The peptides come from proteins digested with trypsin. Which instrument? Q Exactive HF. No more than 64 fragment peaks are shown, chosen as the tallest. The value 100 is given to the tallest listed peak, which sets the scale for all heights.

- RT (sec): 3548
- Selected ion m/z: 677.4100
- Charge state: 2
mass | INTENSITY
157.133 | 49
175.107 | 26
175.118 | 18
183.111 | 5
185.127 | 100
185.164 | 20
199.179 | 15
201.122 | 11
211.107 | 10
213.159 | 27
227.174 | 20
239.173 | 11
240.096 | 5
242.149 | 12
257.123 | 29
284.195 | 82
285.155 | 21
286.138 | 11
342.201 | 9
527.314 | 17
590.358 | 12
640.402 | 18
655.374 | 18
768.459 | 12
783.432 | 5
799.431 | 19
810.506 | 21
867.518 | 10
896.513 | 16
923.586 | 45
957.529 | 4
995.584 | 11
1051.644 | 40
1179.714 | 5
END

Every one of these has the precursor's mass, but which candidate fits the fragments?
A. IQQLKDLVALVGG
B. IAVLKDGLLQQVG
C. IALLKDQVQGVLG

Option B. For the b and y ions, the match counts are 1 for A, 10 for B and 1 for C.

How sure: firm, 99%
Fragment annotation: a2+ 157.13, y2+ 175.11, b2+ 185.13, int(VL-CO) 185.16, int(LL-CO) 199.18, int(VL) 213.16, int(LL) 227.17, int(LQ) 242.15, int(QQ) 257.12, b3+ 284.20, y3-H2O+ 285.16, y3-NH3+ 286.14, b11++ 590.36, b6+ 640.40, b8+ 810.51, b9+ 923.59, y9+ 957.53, b10+ 1051.64, b11+ 1179.71